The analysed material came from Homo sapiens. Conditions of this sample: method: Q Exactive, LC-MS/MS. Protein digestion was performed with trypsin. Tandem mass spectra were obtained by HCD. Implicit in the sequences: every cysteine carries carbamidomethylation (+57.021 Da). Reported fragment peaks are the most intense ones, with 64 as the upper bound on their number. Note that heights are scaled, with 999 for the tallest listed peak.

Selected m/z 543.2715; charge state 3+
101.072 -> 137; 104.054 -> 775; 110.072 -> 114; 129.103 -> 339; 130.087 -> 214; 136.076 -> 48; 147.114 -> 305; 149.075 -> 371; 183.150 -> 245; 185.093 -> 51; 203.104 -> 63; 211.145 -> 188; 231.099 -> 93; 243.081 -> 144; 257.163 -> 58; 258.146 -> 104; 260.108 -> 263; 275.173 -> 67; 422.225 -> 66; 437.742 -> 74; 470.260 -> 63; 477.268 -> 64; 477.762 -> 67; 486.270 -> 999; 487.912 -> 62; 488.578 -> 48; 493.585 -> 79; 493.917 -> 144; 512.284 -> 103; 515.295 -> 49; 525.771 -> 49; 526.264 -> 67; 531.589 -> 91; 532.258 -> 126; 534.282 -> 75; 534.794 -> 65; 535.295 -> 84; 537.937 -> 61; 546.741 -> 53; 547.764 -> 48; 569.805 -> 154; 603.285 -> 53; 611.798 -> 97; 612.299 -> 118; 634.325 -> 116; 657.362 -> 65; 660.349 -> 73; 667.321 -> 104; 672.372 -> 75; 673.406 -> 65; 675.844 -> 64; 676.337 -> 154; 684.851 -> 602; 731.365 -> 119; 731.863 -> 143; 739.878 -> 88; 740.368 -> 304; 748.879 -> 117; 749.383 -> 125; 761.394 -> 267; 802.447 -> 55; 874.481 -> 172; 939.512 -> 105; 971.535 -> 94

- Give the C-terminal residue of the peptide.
  The residue is lysine (K).

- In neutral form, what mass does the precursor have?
  1626.793 Da, which is the difference m/z − 1.00728 multiplied by 3.

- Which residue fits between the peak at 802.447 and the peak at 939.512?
  Subtraction gives 137.065, which matches the residue mass of histidine (H) (137.059).

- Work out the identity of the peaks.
  147.114 -> y1, 275.173 -> y2, 673.406 -> y5, 802.447 -> y6, 939.512 -> y7, 470.260 -> y7++, 534.282 -> y8++, 569.805 -> y9++, 634.325 -> y10++, 684.851 -> y11++, 748.879 -> y12++, 260.108 -> b2, 129.103 -> y1-H2O, 130.087 -> y1-NH3, 257.163 -> y2-H2O, 258.146 -> y2-NH3, 525.771 -> y8-NH3++, 675.844 -> y11-H2O++, 676.337 -> y11-NH3++, 739.878 -> y12-H2O++, 740.368 -> y12-NH3++, 243.081 -> b2-NH3, 203.104 -> internal TE-CO, 231.099 -> internal TE, 101.072 -> Imm-Q, 104.054 -> Imm-M, 110.072 -> Imm-H, 749.383 -> y12++ isotope

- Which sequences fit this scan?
  MQTEAQHERELQK
Probability: 99%
Alternative assignments: nothing close